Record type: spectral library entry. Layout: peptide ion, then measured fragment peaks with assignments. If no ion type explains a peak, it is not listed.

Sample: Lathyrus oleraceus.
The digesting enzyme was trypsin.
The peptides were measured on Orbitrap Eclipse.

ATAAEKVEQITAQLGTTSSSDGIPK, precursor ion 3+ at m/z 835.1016
129.102	13	y1-H2O
145.097	13	a2
147.112	8	y1
173.092	13	b2
200.103	8	AQ internal
226.118	13	b3-H2O
226.155	10	y2-H2O
244.165	78	y2
301.151	13	TAQ internal
315.166	6	b4
414.271	12	y4
444.209	9	b5
464.740	8	b9++
516.253	5	y11-H2O++
521.284	12	b10++
529.303	5	y5
554.291	5	b6-H2O
562.802	26	b11-H2O++
571.806	21	b11++
598.324	21	y6-H2O
616.330	7	y6
703.360	11	y7
727.895	15	b14++
790.393	24	y8
800.418	12	b8
891.443	25	y9
928.473	35	b9
992.493	24	y10
1024.522	6	b10-NH3
1031.508	21	y11-H2O
1041.556	35	b10
1049.511	100	y11
1142.607	14	b11
1144.580	10	y12-H2O
1162.591	22	y12
1213.644	19	b12
1272.645	6	y13-H2O
1290.666	8	y13
1341.701	16	b13
1361.679	5	y14
How sure: 0.99

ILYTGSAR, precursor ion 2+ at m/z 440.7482
74.060	5	imm. T
86.096	91	imm. L/I
136.075	20	imm. Y
158.092	3	y1-NH3
175.119	10	y1
199.180	50	a2
227.175	15	b2
229.129	3	y2-NH3
237.124	4	y5-H2O++
265.118	2	YT internal
373.184	4	y4-NH3
390.210	16	y4
474.233	3	y5-NH3
491.257	36	y5
636.310	8	y6-H2O
637.294	5	y6-NH3
654.321	100	y6
767.403	21	y7
How sure: 0.99

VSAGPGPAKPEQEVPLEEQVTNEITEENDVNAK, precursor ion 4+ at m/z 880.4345
129.102	11	y1-H2O
147.112	7	y1
169.096	7	b2-H2O
183.149	12	PL-CO internal
211.143	9	PL internal
216.097	11	TN internal
218.150	10	y2
240.134	7	b3-H2O
244.093	8	NE internal
258.108	6	EQ internal
315.166	12	b4
332.193	23	y3
340.187	25	PLE internal
345.141	11	TNE internal
431.262	11	y4
451.268	7	PGPAK internal
469.231	23	PLEE internal
546.290	10	y5
583.275	12	PEQEV internal
597.289	30	PLEEQ internal
624.815	26	b13++
660.336	20	y6
674.349	22	b14++
696.357	16	PLEEQV internal
765.424	8	b9
789.375	36	y7
843.934	11	b17++
844.438	14	b17++ isotope
908.452	7	b18++
918.418	31	y8
972.486	8	b19++
972.993	14	b19++ isotope
1002.443	7	y9-NH3
1019.464	100	y9
1132.552	32	y10
1248.622	14	b13
1261.593	10	y11
1262.602	11	y11 isotope
1347.691	61	b14
1375.635	13	y12
1476.690	14	y13
How sure: 0.99